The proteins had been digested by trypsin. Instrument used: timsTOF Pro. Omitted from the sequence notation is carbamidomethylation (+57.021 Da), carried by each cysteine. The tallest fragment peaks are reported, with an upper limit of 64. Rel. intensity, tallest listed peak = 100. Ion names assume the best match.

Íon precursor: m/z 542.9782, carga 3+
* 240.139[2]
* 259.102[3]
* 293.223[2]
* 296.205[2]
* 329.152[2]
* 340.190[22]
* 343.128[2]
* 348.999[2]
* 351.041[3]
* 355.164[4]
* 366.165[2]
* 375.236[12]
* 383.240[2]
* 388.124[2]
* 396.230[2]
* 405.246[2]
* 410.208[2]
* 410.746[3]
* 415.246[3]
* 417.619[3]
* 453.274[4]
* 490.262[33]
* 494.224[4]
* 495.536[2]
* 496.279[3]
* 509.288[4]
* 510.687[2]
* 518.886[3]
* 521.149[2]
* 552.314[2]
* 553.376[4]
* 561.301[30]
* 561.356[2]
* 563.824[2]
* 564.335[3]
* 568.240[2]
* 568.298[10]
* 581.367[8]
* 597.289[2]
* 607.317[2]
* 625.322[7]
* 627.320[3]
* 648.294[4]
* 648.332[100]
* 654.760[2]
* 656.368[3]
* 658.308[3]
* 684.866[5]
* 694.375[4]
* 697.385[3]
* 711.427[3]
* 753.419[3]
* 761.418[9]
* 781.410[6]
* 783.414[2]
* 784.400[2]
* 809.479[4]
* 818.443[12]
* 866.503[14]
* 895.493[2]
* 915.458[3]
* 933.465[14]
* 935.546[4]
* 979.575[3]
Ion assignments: -
Assignment: no reliable match